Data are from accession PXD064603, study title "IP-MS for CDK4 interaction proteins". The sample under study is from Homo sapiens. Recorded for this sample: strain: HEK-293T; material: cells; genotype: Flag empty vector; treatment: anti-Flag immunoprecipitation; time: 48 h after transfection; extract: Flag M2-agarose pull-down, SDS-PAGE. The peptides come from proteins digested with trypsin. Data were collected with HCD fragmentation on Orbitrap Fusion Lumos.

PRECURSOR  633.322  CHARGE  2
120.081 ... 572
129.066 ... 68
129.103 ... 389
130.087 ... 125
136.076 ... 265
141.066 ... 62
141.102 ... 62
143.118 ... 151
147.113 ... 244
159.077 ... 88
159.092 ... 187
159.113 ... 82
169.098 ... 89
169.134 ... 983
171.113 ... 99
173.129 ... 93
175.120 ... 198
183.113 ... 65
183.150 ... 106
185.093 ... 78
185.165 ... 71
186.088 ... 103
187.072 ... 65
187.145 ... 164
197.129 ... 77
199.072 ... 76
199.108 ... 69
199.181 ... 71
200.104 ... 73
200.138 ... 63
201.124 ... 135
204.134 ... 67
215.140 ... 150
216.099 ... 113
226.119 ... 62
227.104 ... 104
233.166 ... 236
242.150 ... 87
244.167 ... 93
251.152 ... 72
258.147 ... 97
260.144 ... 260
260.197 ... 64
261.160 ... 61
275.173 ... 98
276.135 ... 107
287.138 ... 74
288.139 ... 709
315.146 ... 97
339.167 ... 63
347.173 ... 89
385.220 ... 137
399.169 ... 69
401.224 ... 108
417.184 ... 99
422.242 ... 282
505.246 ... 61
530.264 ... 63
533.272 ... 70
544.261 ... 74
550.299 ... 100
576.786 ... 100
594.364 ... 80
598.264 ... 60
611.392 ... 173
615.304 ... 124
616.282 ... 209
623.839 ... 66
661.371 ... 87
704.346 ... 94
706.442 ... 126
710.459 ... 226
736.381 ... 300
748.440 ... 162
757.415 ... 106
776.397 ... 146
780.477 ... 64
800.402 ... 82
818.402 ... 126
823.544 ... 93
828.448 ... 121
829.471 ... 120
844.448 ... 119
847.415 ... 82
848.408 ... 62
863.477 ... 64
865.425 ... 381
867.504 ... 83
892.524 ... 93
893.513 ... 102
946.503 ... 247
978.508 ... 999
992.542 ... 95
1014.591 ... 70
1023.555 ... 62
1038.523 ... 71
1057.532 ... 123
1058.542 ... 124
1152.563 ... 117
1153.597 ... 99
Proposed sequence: unassigned
Observed mass: 1264.629 Da